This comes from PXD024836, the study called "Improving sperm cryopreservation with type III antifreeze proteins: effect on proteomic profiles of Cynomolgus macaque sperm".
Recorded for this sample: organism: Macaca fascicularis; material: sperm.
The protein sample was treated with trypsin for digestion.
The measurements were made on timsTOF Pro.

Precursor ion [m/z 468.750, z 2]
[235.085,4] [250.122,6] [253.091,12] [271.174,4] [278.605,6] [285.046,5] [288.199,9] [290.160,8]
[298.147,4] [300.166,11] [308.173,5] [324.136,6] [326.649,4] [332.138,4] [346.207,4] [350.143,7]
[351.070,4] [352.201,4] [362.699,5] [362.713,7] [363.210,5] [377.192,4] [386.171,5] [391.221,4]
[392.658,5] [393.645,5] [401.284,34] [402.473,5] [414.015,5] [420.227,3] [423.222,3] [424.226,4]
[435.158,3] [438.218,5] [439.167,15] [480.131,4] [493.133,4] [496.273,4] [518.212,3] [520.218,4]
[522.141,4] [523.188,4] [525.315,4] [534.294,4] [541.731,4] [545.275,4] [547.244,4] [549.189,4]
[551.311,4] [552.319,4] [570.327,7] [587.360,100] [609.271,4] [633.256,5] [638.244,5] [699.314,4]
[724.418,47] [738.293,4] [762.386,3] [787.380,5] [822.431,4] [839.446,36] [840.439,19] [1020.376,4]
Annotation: internal-DH 253.091 | y2-NH3 271.174 | y2 288.199 | internal-WI 300.166 | b3 350.143 | y5++ 362.713 | y3 401.284 | y6++ 420.227 | internal-DHW 439.167 | b4-H2O 518.212 | y4 587.360 | y5 724.418 | b6 762.386 | y6 839.446
Proposed sequence: PDHWILR (prob. 99%)
Calculated mass: 935.4977 Da
Backbone bonds with an ion: 6 of 6
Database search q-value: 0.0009
Cleavage: one end was not made by the enzyme